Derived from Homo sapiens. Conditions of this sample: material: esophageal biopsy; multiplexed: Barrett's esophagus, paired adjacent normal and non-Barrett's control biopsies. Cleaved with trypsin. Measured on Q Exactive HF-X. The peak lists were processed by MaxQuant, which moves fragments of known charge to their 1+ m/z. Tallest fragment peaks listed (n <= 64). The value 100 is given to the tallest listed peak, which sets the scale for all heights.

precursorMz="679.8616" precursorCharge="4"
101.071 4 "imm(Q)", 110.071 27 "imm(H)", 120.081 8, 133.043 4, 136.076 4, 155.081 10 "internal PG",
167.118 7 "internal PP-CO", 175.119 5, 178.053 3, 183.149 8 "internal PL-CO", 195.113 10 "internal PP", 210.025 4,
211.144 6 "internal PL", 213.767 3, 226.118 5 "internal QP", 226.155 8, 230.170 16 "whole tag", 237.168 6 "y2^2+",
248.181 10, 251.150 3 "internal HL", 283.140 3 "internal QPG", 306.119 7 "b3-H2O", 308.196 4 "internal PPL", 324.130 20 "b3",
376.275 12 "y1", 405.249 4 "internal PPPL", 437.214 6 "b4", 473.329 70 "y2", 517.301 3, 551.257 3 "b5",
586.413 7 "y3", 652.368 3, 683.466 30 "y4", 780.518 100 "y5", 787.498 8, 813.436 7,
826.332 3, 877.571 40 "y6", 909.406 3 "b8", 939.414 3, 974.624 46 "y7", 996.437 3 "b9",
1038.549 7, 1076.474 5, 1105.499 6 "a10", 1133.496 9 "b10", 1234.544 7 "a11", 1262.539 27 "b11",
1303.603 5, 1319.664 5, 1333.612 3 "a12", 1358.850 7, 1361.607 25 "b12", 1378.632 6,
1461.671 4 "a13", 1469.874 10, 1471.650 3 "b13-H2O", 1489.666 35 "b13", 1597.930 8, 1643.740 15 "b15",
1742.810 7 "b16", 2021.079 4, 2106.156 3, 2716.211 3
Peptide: GEHLNTEQSHEVQPGVPPPPLPK(tmt) (firm)
Modifications: a TMT 6/10/11-plex tag on K23
Formula: C118[13C]4H191N32[15N]O37
Monoisotopic mass: 2715.4183 Da
Share of listed intensity explained: 82%
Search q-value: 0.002
From protein: Transforming acidic coiled-coil-containing protein 2 (TACC2, O95359)
Order not fixed by the main ion series: G1-H3, T6-Q8, P14-G15